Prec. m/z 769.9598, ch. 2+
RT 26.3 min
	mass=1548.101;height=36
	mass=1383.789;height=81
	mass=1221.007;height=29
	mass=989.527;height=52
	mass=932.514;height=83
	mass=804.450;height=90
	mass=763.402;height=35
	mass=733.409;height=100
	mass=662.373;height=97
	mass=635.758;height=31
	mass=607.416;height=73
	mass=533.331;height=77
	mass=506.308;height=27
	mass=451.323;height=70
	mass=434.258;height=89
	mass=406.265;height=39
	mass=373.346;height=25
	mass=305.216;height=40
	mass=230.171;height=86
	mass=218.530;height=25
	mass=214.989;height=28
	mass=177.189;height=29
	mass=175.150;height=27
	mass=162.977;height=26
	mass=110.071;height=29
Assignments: 305.216 whole tag, 406.265 a1, 434.258 b1, 451.323 y1, 533.331 b2, 607.416 y3, 662.373 b3, 733.409 b4, 804.450 b5, 932.514 b6, 989.527 b7
Best candidate: [TMTpro]-EVEAAQGVK[TMTpro]
Assignment confidence: high, 99%
PTMs: a TMTpro tag on the N-terminus and a TMTpro tag on K9 | Elemental formula: C55[13C]14H117N13[15N]4O21 | Calculated mass: 1537.8961 Da | Share of listed intensity explained: 61% | Taxon: Mus musculus | Stretches of unproven order: none

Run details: Sampled organism(s): Mus musculus. Conditions of this sample: material: medial prefrontal cortex. Protease for the digest: trypsin. The instrument used was Orbitrap Fusion Lumos.